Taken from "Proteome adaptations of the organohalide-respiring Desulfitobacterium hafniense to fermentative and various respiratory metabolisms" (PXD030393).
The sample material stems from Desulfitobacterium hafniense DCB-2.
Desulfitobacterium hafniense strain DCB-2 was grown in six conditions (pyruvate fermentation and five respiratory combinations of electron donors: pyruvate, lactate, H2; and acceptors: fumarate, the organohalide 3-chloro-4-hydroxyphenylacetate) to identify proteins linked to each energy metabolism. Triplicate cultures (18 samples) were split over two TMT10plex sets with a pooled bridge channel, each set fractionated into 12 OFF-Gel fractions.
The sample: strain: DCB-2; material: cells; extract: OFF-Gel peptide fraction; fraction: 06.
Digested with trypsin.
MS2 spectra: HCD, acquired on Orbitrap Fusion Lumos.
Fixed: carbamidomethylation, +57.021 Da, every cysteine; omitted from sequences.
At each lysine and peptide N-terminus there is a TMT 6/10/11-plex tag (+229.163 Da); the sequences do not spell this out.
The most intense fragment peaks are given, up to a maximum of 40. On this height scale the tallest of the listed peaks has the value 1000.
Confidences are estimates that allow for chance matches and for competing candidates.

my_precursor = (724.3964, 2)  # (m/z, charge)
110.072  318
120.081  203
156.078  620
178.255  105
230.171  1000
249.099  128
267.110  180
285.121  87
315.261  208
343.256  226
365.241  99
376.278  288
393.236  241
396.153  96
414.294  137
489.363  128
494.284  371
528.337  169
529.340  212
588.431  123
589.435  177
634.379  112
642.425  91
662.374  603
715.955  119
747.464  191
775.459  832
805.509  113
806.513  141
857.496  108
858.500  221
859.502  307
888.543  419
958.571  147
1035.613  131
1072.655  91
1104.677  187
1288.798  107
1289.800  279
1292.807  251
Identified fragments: 156.078 (y1); 285.121 (y2); 393.236 (b1); 494.284 (b2); 662.374 (b4); 775.459 (b5); 888.543 (b6); 1035.613 (b7); 267.110 (y2-H2O); 396.153 (y3-NH3); 365.241 (a1); 634.379 (a4); 747.464 (a5); 110.072 (imm H); 120.081 (imm F); 230.171 (whole tag)
Matches: {"YTPALLFQEH": "very strong"}
Modifications: only the fixed ones | Elemental formula: C66[13C]4H103N14[15N]O18 | Theoretical neutral mass: 1446.7710 Da | Mass error: +5.0 ppm | Share of listed intensity explained: 58% | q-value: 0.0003 | Protein match: GntR domain protein (Dhaf_3404, B8FPJ0) | Location: 191-200 | Observed mass: 1446.778 Da | Stretches of unproven order: P3-A4